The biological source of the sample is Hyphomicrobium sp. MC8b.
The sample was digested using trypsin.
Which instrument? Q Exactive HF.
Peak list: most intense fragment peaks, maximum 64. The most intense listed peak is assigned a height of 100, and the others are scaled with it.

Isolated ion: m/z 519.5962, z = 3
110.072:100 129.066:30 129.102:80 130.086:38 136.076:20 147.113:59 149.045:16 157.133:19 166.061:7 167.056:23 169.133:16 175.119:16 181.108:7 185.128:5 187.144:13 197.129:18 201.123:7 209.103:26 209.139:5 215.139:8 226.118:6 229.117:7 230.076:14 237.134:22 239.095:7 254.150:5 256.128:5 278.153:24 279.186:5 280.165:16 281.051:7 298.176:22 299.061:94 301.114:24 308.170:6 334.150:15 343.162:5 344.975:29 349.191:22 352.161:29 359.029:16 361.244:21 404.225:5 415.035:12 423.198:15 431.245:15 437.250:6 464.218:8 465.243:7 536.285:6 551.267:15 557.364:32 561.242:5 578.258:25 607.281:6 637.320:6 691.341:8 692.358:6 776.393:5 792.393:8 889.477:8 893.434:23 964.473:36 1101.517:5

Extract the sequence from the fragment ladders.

The 3+ precursor at m/z 519.5962 corresponds to a neutral mass of 1555.767 Da.

In the y series, reading runs from the C-terminus and begins at water plus a proton (19.018):
y1 147.113: +128.095 = K
y2 278.153: +131.040 = M
y3 349.191: +71.038 = A
y4 464.218: +115.027 = D
y5 578.258: +114.040 = N
y6 691.341: +113.083 = L/I
y7 792.393: +101.052 = T
y8 893.434: +101.041 = T
y9 964.473: +71.039 = A
y10 1101.517: +137.044 = H
MH+ exceeds the last y ion by 455.26, corresponding to residues left unassigned

Combined: <gap 455.26>HATTLNDAMK. These steps give only the mass of each gap. L = Leu or Ile.

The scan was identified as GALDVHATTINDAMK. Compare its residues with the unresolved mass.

455.26: GALDV, 455.238 by calculation
The whole peptide comes to 1555.766 Da, against 1555.767 measured.

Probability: 0.99
Fragment annotation: 110.072 = imm H, 129.066 = b2, 129.102 = y1-18, 130.086 = y1-17, 147.113 = y1, 278.153 = y2, 301.114 = internal NDA, 308.170 = internal VHA, 343.162 = internal IND, 349.191 = y3, 352.161 = internal DVH, 423.198 = internal DVHA, 464.218 = y4, 465.243 = internal LDVH, 551.267 = y10^2, 561.242 = y5-17, 578.258 = y5, 691.341 = y6, 792.393 = y7, 893.434 = y8, 964.473 = y9, 1101.517 = y10